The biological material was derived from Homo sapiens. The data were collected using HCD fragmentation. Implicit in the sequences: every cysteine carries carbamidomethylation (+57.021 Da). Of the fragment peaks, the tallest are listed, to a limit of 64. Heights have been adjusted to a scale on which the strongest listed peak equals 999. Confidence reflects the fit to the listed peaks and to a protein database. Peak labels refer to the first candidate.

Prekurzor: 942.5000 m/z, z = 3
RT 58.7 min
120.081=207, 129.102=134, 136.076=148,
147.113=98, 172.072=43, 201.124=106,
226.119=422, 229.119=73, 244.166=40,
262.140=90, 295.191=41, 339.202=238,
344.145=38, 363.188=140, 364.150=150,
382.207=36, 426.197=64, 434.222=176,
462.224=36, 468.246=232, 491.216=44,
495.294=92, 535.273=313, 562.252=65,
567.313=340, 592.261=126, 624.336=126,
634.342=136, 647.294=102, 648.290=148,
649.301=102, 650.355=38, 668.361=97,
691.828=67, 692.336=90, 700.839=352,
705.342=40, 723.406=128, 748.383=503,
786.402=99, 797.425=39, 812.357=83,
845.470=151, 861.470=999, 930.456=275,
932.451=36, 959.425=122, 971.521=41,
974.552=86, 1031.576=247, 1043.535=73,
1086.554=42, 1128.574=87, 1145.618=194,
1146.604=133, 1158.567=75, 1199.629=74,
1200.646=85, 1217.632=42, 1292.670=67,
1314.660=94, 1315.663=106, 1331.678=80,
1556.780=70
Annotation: y1+ at 147.113 | y2+ at 262.140 | y3+ at 363.188 | y4+ at 434.222 | y5+ at 535.273 | y6+ at 634.342 | y7+ at 748.383 | y8+ at 861.470 | y9+ at 974.552 | y10+ at 1031.576 | y11+ at 1145.618 | y13+ at 1331.678 | y1-H2O+ at 129.102 | y12-NH3+ at 1199.629 | y13-NH3+ at 1314.660 | PQI internal at 339.202 | DID internal at 344.145 | TFD internal at 364.150 | GVPQ internal at 382.207 | PQIE internal at 468.246 | FDID internal at 491.216 | PQIEV internal at 567.313 | PQIEVT internal at 668.361 | immonium F at 120.081 | y13-NH3+ isotope at 1315.663
Likeliest peptide: [+42.0106]-PRGVPQIEVTFDIDANGILNVTATDK
Estimated confidence: 90%
Close rivals: -
Modifications: acetylation on the N-terminus
Chemical formula: C124H201N33O42
Calculated mass: 2824.4607 Da
Precursor mass error: +6.2 ppm
Bonds covered: 12 of 25
Measured neutral mass: 2824.478 Da
Residues whose order the peaks leave open: P1-I13, D14-A15